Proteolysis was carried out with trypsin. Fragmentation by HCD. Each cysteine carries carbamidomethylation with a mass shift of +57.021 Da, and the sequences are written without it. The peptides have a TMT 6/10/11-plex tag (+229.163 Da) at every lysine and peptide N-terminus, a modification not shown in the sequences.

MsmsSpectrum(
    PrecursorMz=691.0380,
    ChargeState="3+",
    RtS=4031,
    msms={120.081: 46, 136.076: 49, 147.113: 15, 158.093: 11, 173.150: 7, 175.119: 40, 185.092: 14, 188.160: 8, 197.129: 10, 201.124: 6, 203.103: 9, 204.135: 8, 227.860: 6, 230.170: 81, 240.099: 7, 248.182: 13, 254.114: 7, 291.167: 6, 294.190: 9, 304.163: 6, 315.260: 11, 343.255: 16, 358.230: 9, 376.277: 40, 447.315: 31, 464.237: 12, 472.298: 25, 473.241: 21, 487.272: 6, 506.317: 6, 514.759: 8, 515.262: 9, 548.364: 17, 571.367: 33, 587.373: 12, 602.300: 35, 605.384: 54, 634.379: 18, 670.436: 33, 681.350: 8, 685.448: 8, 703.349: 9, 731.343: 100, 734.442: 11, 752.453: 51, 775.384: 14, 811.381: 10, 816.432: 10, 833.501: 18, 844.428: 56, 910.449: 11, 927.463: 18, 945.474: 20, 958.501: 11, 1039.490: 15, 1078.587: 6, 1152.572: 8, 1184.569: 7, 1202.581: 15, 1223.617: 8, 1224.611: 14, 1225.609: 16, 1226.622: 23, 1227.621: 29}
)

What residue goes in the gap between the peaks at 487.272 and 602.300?
The observed gap, 115.028, agrees with the residue mass of aspartate (D), 115.027.

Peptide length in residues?
Its length is 15 residues.

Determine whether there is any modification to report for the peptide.
The answer is no.

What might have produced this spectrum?
QEDELTTSSVFGTAK
Estimated probability: 0.99

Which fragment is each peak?
120.081 (Imm-F); 185.092 (internal TT-H2O); 203.103 (internal TT); 230.170 (tag ion); 294.190 (y4-H2O++); 358.230 (b1); 376.277 (y1); 447.315 (y2); 487.272 (b2); 548.364 (y3); 587.373 (y4-H2O); 602.300 (b3); 605.384 (y4); 703.349 (a4); 731.343 (b4); 734.442 (y5-H2O); 752.453 (y5); 816.432 (a5); 844.428 (b5); 927.463 (b6-H2O); 945.474 (b6); 1202.581 (b9-H2O)